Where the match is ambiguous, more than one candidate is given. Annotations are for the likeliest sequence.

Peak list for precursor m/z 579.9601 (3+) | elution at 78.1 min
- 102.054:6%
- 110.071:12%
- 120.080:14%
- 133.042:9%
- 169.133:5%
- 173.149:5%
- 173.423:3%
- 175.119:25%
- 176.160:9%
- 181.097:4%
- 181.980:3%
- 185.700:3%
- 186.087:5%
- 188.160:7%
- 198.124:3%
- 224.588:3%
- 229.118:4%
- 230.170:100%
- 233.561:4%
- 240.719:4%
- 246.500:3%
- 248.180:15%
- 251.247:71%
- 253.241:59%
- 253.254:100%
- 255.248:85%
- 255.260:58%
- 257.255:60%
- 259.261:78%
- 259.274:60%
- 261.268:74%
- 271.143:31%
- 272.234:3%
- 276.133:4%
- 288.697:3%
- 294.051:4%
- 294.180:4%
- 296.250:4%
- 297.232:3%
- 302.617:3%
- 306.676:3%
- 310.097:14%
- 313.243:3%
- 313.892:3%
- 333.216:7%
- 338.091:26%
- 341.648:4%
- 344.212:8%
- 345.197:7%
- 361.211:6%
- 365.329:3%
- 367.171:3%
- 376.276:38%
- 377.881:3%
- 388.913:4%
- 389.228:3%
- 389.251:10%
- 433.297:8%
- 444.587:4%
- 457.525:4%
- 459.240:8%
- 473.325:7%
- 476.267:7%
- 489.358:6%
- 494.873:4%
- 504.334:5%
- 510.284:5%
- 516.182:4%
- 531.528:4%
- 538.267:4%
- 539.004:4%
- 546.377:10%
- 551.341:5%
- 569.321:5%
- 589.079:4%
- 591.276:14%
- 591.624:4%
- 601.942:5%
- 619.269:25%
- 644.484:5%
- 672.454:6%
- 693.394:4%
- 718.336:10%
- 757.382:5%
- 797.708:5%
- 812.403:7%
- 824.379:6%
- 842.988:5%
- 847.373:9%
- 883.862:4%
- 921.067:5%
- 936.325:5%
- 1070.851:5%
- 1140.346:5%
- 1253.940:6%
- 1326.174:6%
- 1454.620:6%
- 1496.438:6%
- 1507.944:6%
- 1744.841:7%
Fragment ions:
- 376.276: y1 +K(tmt)
- 489.358: y2 +L
- 546.377: y3 +G
- 345.197: b1 +(tmt)-D
- 459.240: b2 +N
- 619.269: b3 +C(cam)
- 718.336: b4 +V
- 847.373: b5 +E
- 591.276: a3
- 102.054: immonium E
- 133.042: immonium C(cam)
- 230.170: intact tag
Likeliest peptide: (tmt)-DNC(cam)VEC(cam)GQGLK(tmt)
Estimated probability: 0.90
Chemical formula: C65[13C]8H122N18[15N]2O24S2 | Calculated monoisotopic mass: 1736.8591 Da | Share of listed intensity explained: 18% | Backbone bonds with an ion: 8 of 10 | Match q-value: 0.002 | Protein match: MRH domain-containing protein (MGAL_10B020092, A0A8B6GV17) | Precursor neutral mass: 1736.858 Da | Residues the ladder does not order: C6-Q8

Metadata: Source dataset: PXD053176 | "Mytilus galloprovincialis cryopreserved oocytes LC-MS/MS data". Material from Mytilus galloprovincialis was analysed. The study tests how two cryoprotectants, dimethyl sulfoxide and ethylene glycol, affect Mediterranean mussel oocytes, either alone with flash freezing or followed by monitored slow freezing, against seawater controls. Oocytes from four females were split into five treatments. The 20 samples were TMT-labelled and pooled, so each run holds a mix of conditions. Sample details: material: oocytes; multiplexed conditions: seawater control, DMSO 1.5 M, ethylene glycol 1.5 M, each cryoprotectant with flash freezing or monitored slow freezing; fraction: 3. Digest: trypsin. Mass spectrometer: LTQ Orbitrap Elite.